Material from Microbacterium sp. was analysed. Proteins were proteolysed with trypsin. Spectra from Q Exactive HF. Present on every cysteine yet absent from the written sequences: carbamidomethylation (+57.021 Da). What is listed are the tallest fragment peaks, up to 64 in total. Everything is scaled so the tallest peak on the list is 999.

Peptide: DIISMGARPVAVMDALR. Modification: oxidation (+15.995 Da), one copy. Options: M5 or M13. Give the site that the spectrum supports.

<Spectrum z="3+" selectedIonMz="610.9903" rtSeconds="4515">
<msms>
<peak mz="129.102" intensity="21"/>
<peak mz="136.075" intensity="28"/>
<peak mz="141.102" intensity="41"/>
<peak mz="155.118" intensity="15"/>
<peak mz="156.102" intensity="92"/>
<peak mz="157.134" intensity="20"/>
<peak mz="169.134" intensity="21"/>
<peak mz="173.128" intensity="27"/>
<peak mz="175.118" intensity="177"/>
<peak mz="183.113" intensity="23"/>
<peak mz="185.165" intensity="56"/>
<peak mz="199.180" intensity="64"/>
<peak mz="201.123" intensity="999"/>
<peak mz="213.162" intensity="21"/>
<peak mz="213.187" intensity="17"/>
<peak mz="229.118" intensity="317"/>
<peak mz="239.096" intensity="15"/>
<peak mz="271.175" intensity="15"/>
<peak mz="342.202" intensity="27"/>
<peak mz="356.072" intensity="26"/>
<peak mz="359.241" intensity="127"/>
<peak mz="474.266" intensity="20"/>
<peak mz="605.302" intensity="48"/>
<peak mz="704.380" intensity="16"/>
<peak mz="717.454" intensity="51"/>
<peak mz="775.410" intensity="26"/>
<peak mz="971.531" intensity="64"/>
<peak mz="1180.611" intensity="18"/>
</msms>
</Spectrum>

The modification is located at M5, i.e. DIISM[Oxidation]GARPVAVMDALR. Looking at y5 at 605.302, y7 at 775.410 and y9 at 971.531, the match is with M5, not with M13.

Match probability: 0.99
Peak assignments:
y1	175.118
a2	201.123
b2	229.118
y2-NH3	271.175
b3	342.202
y3	359.241
y4	474.266
y5	605.302
y6	704.380
y7	775.410
y9	971.531